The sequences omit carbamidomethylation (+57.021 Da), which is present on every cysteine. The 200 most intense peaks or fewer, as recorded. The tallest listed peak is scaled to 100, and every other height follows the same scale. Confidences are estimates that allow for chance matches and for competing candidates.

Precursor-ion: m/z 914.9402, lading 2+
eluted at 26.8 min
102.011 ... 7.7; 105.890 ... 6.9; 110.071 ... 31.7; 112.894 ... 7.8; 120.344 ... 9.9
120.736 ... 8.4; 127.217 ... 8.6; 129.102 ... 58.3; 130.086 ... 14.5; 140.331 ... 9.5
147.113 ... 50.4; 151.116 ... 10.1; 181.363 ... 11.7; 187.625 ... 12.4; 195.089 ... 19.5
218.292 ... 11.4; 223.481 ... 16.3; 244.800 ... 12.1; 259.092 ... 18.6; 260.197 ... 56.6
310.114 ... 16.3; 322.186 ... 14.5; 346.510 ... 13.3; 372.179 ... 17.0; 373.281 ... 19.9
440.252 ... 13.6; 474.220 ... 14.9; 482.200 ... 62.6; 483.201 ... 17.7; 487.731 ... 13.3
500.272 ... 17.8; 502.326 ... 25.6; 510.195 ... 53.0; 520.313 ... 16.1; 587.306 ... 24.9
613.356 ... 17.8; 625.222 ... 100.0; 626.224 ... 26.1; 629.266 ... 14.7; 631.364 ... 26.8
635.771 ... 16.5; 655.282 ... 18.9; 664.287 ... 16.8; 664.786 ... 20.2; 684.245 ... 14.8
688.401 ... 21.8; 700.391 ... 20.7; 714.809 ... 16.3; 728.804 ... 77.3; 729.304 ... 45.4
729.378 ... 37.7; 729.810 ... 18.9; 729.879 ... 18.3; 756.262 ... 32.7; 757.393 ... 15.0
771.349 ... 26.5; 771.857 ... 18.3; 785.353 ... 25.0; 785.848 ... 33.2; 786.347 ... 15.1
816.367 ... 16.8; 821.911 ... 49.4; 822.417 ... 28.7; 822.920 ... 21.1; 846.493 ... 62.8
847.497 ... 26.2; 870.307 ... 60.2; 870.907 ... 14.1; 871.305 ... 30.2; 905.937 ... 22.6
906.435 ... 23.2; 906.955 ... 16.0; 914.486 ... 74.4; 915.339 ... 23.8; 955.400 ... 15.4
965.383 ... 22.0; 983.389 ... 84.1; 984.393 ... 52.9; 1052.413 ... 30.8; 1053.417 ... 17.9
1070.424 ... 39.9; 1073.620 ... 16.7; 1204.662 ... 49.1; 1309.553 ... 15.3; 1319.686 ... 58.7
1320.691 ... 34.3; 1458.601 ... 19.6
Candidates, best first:
- ADEGHDMNISKEEIIK	99%
PTMs: none
Molecular formula: C76H125N21O29S
Calculated mass: 1827.8673 Da
Error: -0.8 ppm
Cleavages seen: 13 of 15
Order not fixed by the main ion series: A1-D2, G4-H5
Labelled peaks: 625.222 b6 | 983.389 b9 | 728.804 b13^2+ | 846.493 y7 | 482.200 a5 | 870.307 b8 | 1319.686 y11 | 129.102 y1-H2O | 260.197 y2 | 510.195 b5 | 984.393 b9 isotope | 147.113 y1 | 821.911 y14^2+ | 1204.662 y10 | 729.304 b13^2+ isotope | 1070.424 b10 | 1320.691 y11 isotope | 785.848 b14^2+ isotope | 756.262 b7 | 110.071 imm H | 1052.413 b10-H2O | 871.305 b8 isotope | 822.417 y14^2+ isotope | 631.364 y5 | 847.497 y7 isotope | 626.224 b6 isotope | 502.326 y4 | 785.353 b14^2+ | 906.435 precursor-H2O^2+ isotope | 905.937 precursor-H2O^2+ | 965.383 b9-H2O | 822.920 y14^2+ 2nd isotope | 664.786 b12^2+ isotope | 373.281 y3 | 195.089 int. GH | 729.810 b13^2+ 2nd isotope | 655.282 b12-H2O^2+ | 259.092 int. EE | 1053.417 b10-H2O isotope | 613.356 y5-H2O | 500.272 int. KEEI | 483.201 a5 isotope | 372.179 int. EEI | 664.287 b12^2+ | 1073.620 y9 | 310.114 int. GHD | 955.400 a9 | 1309.553 b12-H2O | 786.347 b14^2+ 2nd isotope | 757.393 y13^2+ | 474.220 int. SKEE | 130.086 y1-NH3 | 870.907 y15-NH3^2+

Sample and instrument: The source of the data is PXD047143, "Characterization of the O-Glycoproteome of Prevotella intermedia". Sample organism: Prevotella intermedia ATCC 25611 = DSM 20706. Cells lysed and fractionated; SDS-PAGE into 12 gel segments, in-gel trypsin digestion; Dionex UHPLC with Orbitrap Fusion Lumos, FAIMS, HCD/CID/ETD/EThcD. Recorded for this sample: strain: ATCC 25611. Digestion of the proteins employed trypsin. Instrument = Orbitrap Fusion Lumos.